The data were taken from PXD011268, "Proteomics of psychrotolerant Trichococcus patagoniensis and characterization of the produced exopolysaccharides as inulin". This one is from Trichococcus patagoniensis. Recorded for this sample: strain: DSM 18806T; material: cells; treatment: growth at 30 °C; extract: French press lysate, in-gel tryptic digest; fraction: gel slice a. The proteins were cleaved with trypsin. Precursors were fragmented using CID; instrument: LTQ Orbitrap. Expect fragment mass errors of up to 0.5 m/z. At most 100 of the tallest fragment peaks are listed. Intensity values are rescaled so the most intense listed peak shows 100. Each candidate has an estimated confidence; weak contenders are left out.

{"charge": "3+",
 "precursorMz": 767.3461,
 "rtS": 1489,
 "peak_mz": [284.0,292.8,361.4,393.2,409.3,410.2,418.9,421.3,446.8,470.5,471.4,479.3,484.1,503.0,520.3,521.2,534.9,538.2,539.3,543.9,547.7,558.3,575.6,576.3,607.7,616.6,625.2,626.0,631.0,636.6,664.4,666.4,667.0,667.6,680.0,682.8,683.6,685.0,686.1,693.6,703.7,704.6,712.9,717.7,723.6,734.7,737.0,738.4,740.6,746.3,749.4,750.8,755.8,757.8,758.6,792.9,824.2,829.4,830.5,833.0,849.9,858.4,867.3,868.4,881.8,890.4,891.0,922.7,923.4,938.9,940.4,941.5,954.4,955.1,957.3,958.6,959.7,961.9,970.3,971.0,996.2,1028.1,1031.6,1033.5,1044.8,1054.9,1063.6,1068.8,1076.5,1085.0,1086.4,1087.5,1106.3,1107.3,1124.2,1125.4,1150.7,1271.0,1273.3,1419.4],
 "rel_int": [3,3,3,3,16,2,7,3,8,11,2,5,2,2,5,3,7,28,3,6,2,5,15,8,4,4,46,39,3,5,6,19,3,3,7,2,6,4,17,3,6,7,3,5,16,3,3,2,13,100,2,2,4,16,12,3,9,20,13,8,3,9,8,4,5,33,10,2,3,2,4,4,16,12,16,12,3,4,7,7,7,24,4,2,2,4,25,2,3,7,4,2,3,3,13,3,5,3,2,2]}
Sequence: MNFKDQGITDEM[Oxidation]LERDADR
Est. probability: 0.99
Matched intensity: 33%
Backbone bonds with an ion: 7 of 18
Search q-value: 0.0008
Residues the ladder does not order: Q6-G7, I8-D18
Explained peaks: {"y12²⁺": 740.6, "y14²⁺": 833.0, "y15²⁺": 890.4, "y16²⁺": 954.4, "y17²⁺": 1028.1, "y17³⁺": 686.1, "y18²⁺": 1085.0, "y18³⁺": 723.6, "b3": 393.2, "b18²⁺": 1063.6, "b6-H2O": 746.3, "y9²⁺ or b10²⁺": 575.6}